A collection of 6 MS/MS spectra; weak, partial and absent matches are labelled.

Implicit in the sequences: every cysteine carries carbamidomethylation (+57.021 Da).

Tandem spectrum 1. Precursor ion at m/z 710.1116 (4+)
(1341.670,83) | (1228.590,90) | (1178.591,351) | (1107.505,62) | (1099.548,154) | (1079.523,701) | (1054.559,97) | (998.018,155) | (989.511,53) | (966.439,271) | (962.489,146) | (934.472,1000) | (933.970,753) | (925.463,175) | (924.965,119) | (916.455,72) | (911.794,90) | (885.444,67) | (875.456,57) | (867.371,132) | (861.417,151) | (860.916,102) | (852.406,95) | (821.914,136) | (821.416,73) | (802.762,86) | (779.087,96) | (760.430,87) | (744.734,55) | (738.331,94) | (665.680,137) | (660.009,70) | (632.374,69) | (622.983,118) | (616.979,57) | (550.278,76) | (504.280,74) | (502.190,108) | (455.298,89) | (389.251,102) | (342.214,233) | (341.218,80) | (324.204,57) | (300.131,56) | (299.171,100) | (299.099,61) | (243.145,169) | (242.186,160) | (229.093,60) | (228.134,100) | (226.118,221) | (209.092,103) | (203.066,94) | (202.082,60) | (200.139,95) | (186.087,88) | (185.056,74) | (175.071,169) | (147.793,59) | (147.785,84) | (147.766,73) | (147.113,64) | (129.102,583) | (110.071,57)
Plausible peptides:
- DSNNANILKPQSNVLEHSDQKDNKK via the M+1 peak	0.90
Labelled peaks:
ion	m/z
y16++ M+1	934.472
y16++	933.970
y1-H2O	129.102
PQ internal	226.118
y16-NH3++	925.463
NK internal	243.145
a2	175.071
LK internal	242.186
y17++	998.018
y9	1099.548
y8	962.489
y17+++	665.680
y14++ M+1	821.914
y16-H2O++	924.965
y16+++	622.983
b5	502.190
y3	389.251
NI internal	228.134
ANI internal	299.171
y18++	1054.559
y20+++	779.087
NI-CO internal	200.139
b2	203.066
y10	1228.590
NA internal	186.087
y6	760.430
y21+++	802.762
y11	1341.670
NIL internal	341.218
y9++	550.278
y4	504.280
b2-H2O	185.056
y14++	821.416
y5	632.374
y15++	885.444
y1	147.113
b3-H2O	299.099
SN internal	202.082
NN internal	229.093
imm(H)	110.071
y7	875.456
NNA internal	300.131
y17-NH3++	989.511

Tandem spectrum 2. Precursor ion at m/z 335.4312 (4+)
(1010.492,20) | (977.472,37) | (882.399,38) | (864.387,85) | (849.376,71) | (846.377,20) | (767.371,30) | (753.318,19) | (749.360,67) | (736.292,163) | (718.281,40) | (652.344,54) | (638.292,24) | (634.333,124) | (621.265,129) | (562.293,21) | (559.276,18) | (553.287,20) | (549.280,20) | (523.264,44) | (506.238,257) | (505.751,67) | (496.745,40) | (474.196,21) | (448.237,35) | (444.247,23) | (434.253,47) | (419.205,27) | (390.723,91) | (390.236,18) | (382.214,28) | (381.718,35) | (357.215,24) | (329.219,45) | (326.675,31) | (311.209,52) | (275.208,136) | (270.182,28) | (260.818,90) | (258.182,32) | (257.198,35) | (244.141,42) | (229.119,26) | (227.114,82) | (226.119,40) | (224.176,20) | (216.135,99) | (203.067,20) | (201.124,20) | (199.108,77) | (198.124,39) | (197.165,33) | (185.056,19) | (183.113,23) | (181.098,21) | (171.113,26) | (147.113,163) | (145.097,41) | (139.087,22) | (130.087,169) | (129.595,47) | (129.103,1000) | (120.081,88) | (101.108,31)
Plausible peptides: no peptide assigned

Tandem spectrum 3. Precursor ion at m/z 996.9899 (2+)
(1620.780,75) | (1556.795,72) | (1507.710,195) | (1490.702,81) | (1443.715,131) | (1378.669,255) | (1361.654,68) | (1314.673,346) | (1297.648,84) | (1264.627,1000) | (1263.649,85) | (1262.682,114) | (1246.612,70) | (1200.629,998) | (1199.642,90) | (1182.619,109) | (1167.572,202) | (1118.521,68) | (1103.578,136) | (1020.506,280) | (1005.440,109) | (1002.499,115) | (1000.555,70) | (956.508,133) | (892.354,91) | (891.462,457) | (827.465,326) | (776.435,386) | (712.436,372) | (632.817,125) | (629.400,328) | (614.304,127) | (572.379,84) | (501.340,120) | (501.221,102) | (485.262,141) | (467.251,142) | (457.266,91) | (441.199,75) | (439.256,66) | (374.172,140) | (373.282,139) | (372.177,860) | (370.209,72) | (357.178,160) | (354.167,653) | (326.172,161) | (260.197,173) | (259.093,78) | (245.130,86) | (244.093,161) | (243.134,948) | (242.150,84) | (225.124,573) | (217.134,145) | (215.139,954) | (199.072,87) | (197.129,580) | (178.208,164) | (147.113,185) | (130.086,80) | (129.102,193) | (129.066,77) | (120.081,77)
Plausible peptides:
- EIELENPFEN[+0.9840]M[+15.9949]GAQLLK via the M+1 peak	0.99
Labelled peaks:
ion	m/z
y11	1264.627
y11-CH4SO	1200.629
a2	215.139
b2	243.134
b3	372.177
b3-H2O	354.167
b2-H2O	225.124
y8	891.462
y7	776.435
y7-CH4SO	712.436
y12-CH4SO	1314.673
y6	629.400
y8-CH4SO	827.465
y9	1020.506
y12	1378.669
y10	1167.572
y13	1507.710
y1-H2O	129.102
y1	147.113
y2	260.197
EN internal	244.093
LEN internal	357.178
PF-CO internal	217.134
b4-H2O	467.251
b4	485.262
PFE internal	374.172
y3	373.282
y10-CH4SO	1103.578
y9-CH4SO	956.508
y13-CH4SO	1443.715
b5	614.304
y11++	632.817
y4	501.340
y9-H2O	1002.499
a4	457.266
PF internal	245.130
QL internal	242.150
y5	572.379
y1-NH3	130.086
GA internal	129.066
imm(F)	120.081
y14-CH4SO	1556.795
GAQL internal	370.209
y11-H2O	1246.612
y12-NH3	1361.654

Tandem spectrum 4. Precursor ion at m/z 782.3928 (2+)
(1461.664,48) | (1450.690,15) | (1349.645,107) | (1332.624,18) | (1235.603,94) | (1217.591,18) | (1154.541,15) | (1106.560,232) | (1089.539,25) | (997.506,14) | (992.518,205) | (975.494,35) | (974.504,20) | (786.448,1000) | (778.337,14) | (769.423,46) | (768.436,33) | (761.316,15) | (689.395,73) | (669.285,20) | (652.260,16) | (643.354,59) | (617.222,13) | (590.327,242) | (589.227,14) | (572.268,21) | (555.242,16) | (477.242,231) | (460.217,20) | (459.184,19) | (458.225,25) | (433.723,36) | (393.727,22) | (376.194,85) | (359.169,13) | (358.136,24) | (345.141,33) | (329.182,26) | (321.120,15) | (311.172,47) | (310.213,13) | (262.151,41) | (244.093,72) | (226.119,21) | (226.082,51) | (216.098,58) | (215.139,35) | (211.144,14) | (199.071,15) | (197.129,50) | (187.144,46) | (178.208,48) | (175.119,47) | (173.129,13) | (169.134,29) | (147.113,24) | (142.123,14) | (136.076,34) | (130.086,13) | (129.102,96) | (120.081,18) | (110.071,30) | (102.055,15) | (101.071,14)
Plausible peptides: no peptide assigned

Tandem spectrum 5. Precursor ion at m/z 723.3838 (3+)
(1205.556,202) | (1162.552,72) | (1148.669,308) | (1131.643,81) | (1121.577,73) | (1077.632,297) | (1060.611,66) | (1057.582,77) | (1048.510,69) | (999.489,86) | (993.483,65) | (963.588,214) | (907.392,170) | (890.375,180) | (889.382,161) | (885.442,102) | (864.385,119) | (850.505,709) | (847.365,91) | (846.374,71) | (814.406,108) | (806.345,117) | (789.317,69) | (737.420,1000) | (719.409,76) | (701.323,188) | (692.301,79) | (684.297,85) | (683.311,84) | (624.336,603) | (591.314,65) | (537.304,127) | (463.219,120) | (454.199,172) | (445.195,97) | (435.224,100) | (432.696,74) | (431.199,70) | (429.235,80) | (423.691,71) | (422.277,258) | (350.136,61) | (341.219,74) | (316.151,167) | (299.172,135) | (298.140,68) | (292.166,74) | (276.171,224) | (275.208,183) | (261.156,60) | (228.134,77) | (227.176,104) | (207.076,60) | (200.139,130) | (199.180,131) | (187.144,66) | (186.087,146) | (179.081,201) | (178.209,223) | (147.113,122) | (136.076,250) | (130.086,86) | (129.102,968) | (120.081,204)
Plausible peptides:
- [+42.0106]-YKN[+0.9840]NENTLANLIISDFKK	0.40
- [+42.0106]-YKNN[+0.9840]ENTLANLIISDFKK	0.40
- [+42.0106]-YKNNEN[+0.9840]TLANLIISDFKK	0.05
The peaks do not settle the modification site.
Labelled peaks under the best match:
ion	m/z
y6	737.420
y1-H2O	129.102
y7	850.505
y5	624.336
y10	1148.669
y9	1077.632
y3	422.277
imm(Y)	136.076
FK internal	276.171
y8	963.588
imm(F)	120.081
b10	1205.556
y2	275.208
ISD internal	316.151
AN internal	186.087
LAN internal	299.172
LI-CO internal	199.180
NL-CO internal	200.139
y4	537.304
y1	147.113
ISDF internal	463.219
LI internal	227.176
y1-NH3	130.086
y10-NH3	1131.643
IISD internal	429.235
NL internal	228.134
y6-H2O	719.409
NLI internal	341.219
ISD-H2O internal	298.140
y9-NH3	1060.611
SDF internal	350.136

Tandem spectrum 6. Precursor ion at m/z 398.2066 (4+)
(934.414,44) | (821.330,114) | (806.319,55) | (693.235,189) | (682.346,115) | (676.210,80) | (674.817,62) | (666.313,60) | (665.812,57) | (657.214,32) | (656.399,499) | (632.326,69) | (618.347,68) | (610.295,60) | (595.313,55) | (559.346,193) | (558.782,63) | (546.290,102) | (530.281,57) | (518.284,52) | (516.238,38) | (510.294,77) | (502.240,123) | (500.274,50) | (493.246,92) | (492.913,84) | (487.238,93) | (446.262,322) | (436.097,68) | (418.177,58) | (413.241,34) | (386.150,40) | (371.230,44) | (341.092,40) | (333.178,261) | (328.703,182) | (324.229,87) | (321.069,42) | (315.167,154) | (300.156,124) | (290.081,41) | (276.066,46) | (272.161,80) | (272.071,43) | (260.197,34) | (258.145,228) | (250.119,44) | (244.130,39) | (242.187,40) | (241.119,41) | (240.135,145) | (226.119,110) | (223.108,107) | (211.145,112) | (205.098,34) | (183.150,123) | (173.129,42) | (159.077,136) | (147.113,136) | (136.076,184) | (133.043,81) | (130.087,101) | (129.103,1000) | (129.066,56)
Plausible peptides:
- KLN[+0.9840]FSKT[+79.9663]FPN[+0.9840]AIK	0.55
- KLN[+0.9840]FS[+79.9663]KTFPN[+0.9840]AIK	0.40
The peaks do not settle the modification site.
Labelled peaks under the best match:
ion	m/z
y1-H2O	129.103
y4	446.262
y1	147.113
y1-NH3	130.087
y5++	272.161
y11++	674.817
b11++ M+1	666.313
b11++	665.812
b2	242.187
b4-NH3++	244.130
y2	260.197

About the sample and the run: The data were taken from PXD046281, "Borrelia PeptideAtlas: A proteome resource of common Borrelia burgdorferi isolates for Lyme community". Organism of origin: Borreliella burgdorferi.